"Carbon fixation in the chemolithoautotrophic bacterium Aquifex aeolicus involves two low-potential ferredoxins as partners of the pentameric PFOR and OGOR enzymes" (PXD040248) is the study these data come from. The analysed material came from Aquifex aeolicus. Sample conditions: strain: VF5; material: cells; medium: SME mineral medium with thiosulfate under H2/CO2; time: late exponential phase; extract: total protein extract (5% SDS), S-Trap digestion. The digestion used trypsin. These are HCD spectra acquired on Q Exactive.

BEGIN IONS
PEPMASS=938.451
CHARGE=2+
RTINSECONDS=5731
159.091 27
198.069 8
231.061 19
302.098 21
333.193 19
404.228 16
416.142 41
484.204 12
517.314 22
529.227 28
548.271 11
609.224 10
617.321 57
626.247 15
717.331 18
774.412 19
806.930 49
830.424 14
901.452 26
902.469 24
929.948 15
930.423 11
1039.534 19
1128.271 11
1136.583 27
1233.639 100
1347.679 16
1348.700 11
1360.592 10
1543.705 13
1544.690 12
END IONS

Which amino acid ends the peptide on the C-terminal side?
Lysine, i.e. K.

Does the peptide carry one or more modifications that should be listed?
No, there is none to report.

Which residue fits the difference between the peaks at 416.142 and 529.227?
The spacing comes out at 113.085. That corresponds to leucine or isoleucine (L/I), residue mass 113.084.

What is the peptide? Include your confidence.
DDANLNPPHQAADIAWK
ID confidence: very high, 99%

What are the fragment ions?
159.091 = immonium W, 231.061 = b2+, 302.098 = b3+, 333.193 = y2+, 404.228 = y3+, 416.142 = b4+, 517.314 = y4+, 529.227 = b5+, 617.321 = y11++, 626.247 = b6-NH3+, 774.412 = y7+, 902.469 = y8+, 929.948 = parent-NH3++, 1039.534 = y9+, 1136.583 = y10+, 1233.639 = y11+, 1347.679 = y12+, 1543.705 = b15+

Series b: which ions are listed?
b2, b3, b4, b5 and b15.

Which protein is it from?
Flavocytochrome C sulfide dehydrogenase (dhsU, O66598), residues 284 to 300.

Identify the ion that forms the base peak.
The ion y11+ accounts for m/z 1233.639: the last 11 residues (PPHQAADIAWK), charge 1+.